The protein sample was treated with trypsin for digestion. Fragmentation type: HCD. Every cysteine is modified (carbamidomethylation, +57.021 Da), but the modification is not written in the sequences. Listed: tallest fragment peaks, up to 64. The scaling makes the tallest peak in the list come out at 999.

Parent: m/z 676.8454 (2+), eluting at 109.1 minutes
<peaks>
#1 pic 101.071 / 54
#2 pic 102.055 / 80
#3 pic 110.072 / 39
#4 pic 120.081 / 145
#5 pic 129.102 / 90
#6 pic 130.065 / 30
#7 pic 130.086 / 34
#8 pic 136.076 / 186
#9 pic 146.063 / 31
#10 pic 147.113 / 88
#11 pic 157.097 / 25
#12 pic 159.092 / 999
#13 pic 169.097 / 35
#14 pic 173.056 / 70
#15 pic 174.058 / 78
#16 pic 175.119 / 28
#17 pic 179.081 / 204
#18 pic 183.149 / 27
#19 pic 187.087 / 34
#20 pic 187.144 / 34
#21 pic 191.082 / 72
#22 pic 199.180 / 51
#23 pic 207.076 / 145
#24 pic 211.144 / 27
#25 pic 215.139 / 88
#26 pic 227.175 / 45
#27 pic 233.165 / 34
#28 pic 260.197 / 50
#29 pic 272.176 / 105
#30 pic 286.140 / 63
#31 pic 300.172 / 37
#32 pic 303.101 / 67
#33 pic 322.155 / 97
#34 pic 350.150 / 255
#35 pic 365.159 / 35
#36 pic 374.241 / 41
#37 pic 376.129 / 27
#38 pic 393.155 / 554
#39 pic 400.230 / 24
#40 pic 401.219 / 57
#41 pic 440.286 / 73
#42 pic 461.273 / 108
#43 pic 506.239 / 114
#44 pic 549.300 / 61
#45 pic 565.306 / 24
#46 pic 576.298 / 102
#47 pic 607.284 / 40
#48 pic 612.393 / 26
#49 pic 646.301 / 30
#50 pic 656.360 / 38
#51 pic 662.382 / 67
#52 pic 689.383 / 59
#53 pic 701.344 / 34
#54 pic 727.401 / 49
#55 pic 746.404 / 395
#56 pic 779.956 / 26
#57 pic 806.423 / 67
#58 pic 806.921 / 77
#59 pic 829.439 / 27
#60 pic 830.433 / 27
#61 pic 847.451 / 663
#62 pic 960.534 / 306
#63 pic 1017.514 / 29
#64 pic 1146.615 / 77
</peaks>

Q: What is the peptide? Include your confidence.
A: [Carbamyl]-YWITGLDSNLK
Assignment confidence: confident
Other candidates: nothing close

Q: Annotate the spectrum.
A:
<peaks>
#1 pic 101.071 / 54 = unassigned
#2 pic 102.055 / 80 = unassigned
#3 pic 110.072 / 39 = unassigned
#4 pic 120.081 / 145 = unassigned
#5 pic 129.102 / 90 = y1-H2O
#6 pic 130.065 / 30 = unassigned
#7 pic 130.086 / 34 = y1-NH3
#8 pic 136.076 / 186 = immonium Y
#9 pic 146.063 / 31 = unassigned
#10 pic 147.113 / 88 = y1
#11 pic 157.097 / 25 = unassigned
#12 pic 159.092 / 999 = immonium W
#13 pic 169.097 / 35 = unassigned
#14 pic 173.056 / 70 = unassigned
#15 pic 174.058 / 78 = unassigned
#16 pic 175.119 / 28 = unassigned
#17 pic 179.081 / 204 = a1
#18 pic 183.149 / 27 = unassigned
#19 pic 187.087 / 34 = unassigned
#20 pic 187.144 / 34 = internal IT-CO
#21 pic 191.082 / 72 = unassigned
#22 pic 199.180 / 51 = unassigned
#23 pic 207.076 / 145 = b1
#24 pic 211.144 / 27 = unassigned
#25 pic 215.139 / 88 = internal IT
#26 pic 227.175 / 45 = unassigned
#27 pic 233.165 / 34 = unassigned
#28 pic 260.197 / 50 = y2
#29 pic 272.176 / 105 = internal WI-CO
#30 pic 286.140 / 63 = internal GLD
#31 pic 300.172 / 37 = internal WI
#32 pic 303.101 / 67 = unassigned
#33 pic 322.155 / 97 = unassigned
#34 pic 350.150 / 255 = unassigned
#35 pic 365.159 / 35 = a2
#36 pic 374.241 / 41 = y3
#37 pic 376.129 / 27 = unassigned
#38 pic 393.155 / 554 = b2
#39 pic 400.230 / 24 = unassigned
#40 pic 401.219 / 57 = internal WIT
#41 pic 440.286 / 73 = unassigned
#42 pic 461.273 / 108 = y4
#43 pic 506.239 / 114 = b3
#44 pic 549.300 / 61 = unassigned
#45 pic 565.306 / 24 = unassigned
#46 pic 576.298 / 102 = y5
#47 pic 607.284 / 40 = b4
#48 pic 612.393 / 26 = unassigned
#49 pic 646.301 / 30 = b5-H2O
#50 pic 656.360 / 38 = unassigned
#51 pic 662.382 / 67 = unassigned
#52 pic 689.383 / 59 = y6
#53 pic 701.344 / 34 = unassigned
#54 pic 727.401 / 49 = unassigned
#55 pic 746.404 / 395 = y7
#56 pic 779.956 / 26 = unassigned
#57 pic 806.423 / 67 = unassigned
#58 pic 806.921 / 77 = unassigned
#59 pic 829.439 / 27 = y8-H2O
#60 pic 830.433 / 27 = unassigned
#61 pic 847.451 / 663 = y8
#62 pic 960.534 / 306 = y9
#63 pic 1017.514 / 29 = unassigned
#64 pic 1146.615 / 77 = y10
</peaks>

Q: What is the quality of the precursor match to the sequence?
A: Computed m/z 676.8459, giving -0.7 ppm error.